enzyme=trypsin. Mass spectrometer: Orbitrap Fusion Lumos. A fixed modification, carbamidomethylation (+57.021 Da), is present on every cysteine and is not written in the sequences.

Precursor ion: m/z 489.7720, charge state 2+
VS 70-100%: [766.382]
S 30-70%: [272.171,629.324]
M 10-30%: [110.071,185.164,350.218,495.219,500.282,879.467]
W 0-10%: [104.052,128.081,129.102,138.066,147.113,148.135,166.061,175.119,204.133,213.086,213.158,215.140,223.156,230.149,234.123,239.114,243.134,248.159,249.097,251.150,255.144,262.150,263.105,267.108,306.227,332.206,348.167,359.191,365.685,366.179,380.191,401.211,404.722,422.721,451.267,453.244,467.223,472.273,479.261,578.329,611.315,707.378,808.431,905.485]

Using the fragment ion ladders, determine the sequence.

In neutral form, the 2+ precursor at m/z 489.7720 has a mass of 977.529 Da.

y fragments, read from the C-terminus, starting with one water and one proton (19.018):
y1 175.119: +156.101 = R
y2 272.171: +97.052 = P
y3 401.211: +129.040 = E
y4 500.282: +99.071 = V
y5 629.324: +129.042 = E
y6 766.382: +137.058 = H
y7 879.467: +113.085 = L/I
Interval from the last y ion to the full peptide (MH+): 99.07 = V

b series | from N-terminus | start H+ (1.007):
b2 213.158: +212.151 = a mass that would fit L/I + V
b3 350.218: +137.060 = H
b4 479.261: +129.043 = E
b5 578.329: +99.068 = V
MH+ less water exceeds the last b ion by 382.20, corresponding to a stretch that the mass alone does not identify

The peptide assignment is VLHEVEPR, for which the calculated mass is 977.529 Da. The ladders do not distinguish L from I.

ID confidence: 0.99
What each peak is: 175.119 = y1, 272.171 = y2, 401.211 = y3, 500.282 = y4, 629.324 = y5, 766.382 = y6, 879.467 = y7, 213.158 = b2, 350.218 = b3, 479.261 = b4, 578.329 = b5, 255.144 = y2-NH3, 611.315 = y5-H2O, 332.206 = b3-H2O, 185.164 = a2, 451.267 = a4, 223.156 = int LH-CO, 239.114 = int HE-CO, 249.097 = int HE-H2O, 251.150 = int LH, 267.108 = int HE, 348.167 = int HEV-H2O, 366.179 = int HEV, 380.191 = int LHE, 495.219 = int HEVE, 110.071 = imm(H)